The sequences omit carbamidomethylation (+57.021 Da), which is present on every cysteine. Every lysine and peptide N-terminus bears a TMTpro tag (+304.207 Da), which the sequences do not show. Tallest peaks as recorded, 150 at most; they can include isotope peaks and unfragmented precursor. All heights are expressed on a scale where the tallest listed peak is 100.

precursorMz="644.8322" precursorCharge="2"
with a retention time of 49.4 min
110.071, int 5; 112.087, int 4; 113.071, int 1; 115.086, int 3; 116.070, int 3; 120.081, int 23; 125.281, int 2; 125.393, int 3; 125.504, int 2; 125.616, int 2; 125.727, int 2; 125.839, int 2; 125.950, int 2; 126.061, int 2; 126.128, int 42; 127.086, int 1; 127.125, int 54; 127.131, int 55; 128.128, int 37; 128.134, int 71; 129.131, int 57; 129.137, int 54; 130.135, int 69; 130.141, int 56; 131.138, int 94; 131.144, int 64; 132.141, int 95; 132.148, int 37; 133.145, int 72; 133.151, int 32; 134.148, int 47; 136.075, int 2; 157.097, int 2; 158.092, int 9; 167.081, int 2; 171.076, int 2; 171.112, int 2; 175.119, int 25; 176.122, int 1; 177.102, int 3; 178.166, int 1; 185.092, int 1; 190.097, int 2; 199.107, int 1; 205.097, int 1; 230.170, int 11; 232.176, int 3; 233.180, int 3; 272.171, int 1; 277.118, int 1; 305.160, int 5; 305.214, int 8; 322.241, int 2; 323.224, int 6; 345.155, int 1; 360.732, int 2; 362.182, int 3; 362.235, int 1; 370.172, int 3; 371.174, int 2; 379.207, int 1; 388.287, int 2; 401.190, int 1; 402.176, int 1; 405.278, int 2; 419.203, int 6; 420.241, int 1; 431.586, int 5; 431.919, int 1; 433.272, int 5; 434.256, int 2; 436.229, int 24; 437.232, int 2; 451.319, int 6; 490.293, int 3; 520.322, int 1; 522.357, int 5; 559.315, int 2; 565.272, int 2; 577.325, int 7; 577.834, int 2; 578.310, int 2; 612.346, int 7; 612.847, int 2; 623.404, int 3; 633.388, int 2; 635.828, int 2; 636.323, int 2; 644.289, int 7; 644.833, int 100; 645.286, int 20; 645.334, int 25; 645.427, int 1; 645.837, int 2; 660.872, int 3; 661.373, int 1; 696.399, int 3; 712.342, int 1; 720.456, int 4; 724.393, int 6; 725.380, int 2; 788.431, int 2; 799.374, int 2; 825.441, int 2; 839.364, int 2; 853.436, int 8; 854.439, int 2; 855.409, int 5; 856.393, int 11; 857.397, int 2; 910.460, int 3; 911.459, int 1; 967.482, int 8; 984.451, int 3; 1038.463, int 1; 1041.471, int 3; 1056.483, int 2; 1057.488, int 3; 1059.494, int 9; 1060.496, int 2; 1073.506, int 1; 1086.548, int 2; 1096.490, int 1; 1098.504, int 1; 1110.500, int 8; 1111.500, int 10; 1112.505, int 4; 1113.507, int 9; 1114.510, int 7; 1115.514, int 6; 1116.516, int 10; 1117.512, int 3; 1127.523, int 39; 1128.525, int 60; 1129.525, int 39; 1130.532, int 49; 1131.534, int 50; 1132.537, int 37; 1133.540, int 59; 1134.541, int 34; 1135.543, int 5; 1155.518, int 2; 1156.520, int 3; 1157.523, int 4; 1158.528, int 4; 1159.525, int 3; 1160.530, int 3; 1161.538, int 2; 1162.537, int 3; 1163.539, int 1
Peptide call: QGSFQ(deam)GGFR (99%)
Mods: deamidation on Q5 | Formula: C51[13C]7H86N14[15N]2O17 | Mass error: -2.6 ppm | Cleavages seen: 8 of 8 | Order not shown by the fragments: none
Identified fragments: 175.119 is y1 +R; 379.207 is y3 +GF; 436.229 is y4 +G; 565.272 is y5 +Q(deam); 712.342 is y6 +F; 799.374 is y7 +S; 856.393 is y8 +G; 433.272 is b1 +Q; 490.293 is b2 +G; 577.325 is b3 +S; 724.393 is b4 +F; 853.436 is b5 +Q(deam); 910.460 is b6 +G; 967.482 is b7 +G; 158.092 is y1-NH3; 305.160 is y2-NH3; 362.182 is y3-NH3; 419.203 is y4-NH3; 839.364 is y8-NH3; 559.315 is b3-H2O; 405.278 is a1; 696.399 is a4; 825.441 is a5; 635.828 is precursor-H2O++; 644.833 is precursor++; 112.087 is imm(R-NH3); 120.081 is imm(F); 305.214 is whole tag; 126.128 is reporter ion; 127.125 is reporter ion; 127.131 is reporter ion; 128.128 is reporter ion; 128.134 is reporter ion; 129.131 is reporter ion; 129.137 is reporter ion; 130.135 is reporter ion; 130.141 is reporter ion; 131.138 is reporter ion; 131.144 is reporter ion; 132.141 is reporter ion; 132.148 is reporter ion; 133.145 is reporter ion; 133.151 is reporter ion; 134.148 is reporter ion; 176.122 is y1 iso1; 437.232 is y4 iso1; 645.334 is precursor++ iso1; 645.837 is precursor++ iso2; 854.439 is b5 iso1; 857.397 is y8 iso1; 911.459 is b6 iso1

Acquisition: Sample organism: Homo sapiens. For digestion, trypsin was used. Fragmentation: HCD; instrument: Orbitrap Exploris 480.